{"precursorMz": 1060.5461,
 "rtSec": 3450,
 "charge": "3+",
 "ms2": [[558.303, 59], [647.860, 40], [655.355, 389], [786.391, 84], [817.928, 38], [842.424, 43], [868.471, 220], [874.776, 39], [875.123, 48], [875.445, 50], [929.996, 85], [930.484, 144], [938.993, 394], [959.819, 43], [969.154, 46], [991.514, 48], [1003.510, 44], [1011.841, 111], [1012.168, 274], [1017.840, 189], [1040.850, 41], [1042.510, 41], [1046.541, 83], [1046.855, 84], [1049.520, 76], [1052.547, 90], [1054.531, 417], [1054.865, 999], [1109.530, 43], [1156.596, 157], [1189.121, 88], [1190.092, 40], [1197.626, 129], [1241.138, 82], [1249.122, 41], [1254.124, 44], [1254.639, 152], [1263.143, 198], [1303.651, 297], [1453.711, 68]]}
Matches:
* VLMGRVPDRGGRPNEIEPPPPEMPPWQK [fairly high, 90%]
Mods: none
Elemental formula: C141H223N41O39S2
Calculated mass: 3178.6168 Da
Mass error: -0.1 ppm
Share of listed intensity explained: 71%
Bond coverage: 7 of 27
Precursor neutral mass: 3178.616 Da
Order not fixed by the main ion series: V1-D8, R9-R12, P13-E15, I16-E17, P18-E22, P25-K28
Annotation:
m/z 1054.865: precursor-NH3³⁺
m/z 1054.531: precursor-H2O³⁺
m/z 938.993: b17²⁺
m/z 655.355: y5
m/z 1303.651: y11
m/z 868.471: b8
m/z 1263.143: b23²⁺
m/z 1156.596: y20²⁺
m/z 1254.639: b23-NH3²⁺
m/z 930.484: b17-NH3²⁺
m/z 1197.626: b22²⁺
m/z 1189.121: b22-NH3²⁺
m/z 929.996: b17-H2O²⁺
m/z 786.391: y6
m/z 558.303: y4
m/z 1254.124: b23-H2O²⁺
m/z 647.860: b12²⁺
m/z 817.928: b15²⁺

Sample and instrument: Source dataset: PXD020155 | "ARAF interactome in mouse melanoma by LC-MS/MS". The sample material stems from Mus musculus. Sample details: strain: NRAS-mutated mouse melanoma cells; material: cultured melanoma cells; medium: HAM F-12 with 10% fetal bovine serum; extract: anti-ARAF immunoprecipitation, on-bead tryptic digest. Protease for the digest: trypsin. Peptides were fragmented with HCD and the spectra were recorded on Q Exactive HF-X.